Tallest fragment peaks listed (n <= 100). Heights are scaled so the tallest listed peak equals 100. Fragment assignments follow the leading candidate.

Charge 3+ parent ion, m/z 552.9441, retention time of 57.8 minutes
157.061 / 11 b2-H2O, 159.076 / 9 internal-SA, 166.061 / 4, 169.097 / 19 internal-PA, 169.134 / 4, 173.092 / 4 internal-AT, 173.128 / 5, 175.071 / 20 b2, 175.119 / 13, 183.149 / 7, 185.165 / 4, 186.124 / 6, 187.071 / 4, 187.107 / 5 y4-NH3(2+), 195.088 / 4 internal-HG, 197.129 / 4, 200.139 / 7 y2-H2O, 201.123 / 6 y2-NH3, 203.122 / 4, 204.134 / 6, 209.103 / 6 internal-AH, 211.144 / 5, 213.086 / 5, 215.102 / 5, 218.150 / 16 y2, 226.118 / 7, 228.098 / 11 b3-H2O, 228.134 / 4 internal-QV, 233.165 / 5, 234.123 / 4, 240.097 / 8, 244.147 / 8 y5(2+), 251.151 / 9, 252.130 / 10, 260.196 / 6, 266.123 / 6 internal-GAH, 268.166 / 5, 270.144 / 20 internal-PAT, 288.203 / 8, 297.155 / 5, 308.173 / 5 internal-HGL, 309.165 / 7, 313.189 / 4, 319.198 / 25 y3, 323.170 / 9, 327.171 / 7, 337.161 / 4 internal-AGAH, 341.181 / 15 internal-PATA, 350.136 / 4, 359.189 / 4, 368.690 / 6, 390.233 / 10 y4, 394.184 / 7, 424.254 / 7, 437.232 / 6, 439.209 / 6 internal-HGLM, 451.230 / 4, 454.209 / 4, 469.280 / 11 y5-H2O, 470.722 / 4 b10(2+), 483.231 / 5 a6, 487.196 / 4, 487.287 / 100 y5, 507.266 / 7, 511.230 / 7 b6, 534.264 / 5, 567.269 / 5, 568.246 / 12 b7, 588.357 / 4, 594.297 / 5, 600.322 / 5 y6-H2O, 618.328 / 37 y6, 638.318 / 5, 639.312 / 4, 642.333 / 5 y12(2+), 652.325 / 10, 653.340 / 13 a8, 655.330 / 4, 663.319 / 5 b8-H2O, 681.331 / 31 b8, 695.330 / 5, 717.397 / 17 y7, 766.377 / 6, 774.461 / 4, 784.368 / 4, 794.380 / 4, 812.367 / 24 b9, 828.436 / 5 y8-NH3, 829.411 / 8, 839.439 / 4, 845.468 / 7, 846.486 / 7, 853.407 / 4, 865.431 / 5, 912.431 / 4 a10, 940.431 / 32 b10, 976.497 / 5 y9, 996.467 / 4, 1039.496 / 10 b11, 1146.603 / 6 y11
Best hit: SSAGAHGLMQVMPATAK (99%)
Modifications: none
Formula: C69H117N21O22S2
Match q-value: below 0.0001
Protein match: Soluble lytic murein transglycosylase (Rmet_0176, Q1LS14)
Residues: 516-532

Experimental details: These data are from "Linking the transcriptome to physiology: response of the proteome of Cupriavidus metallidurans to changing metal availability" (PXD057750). The specimen is from Cupriavidus metallidurans CH34. The sample: medium: Tris-buffered mineral salt medium with sodium gluconate. The protease here was trypsin. The mass spectrometer used was Orbitrap Exploris 480, with HCD as the fragmentation method.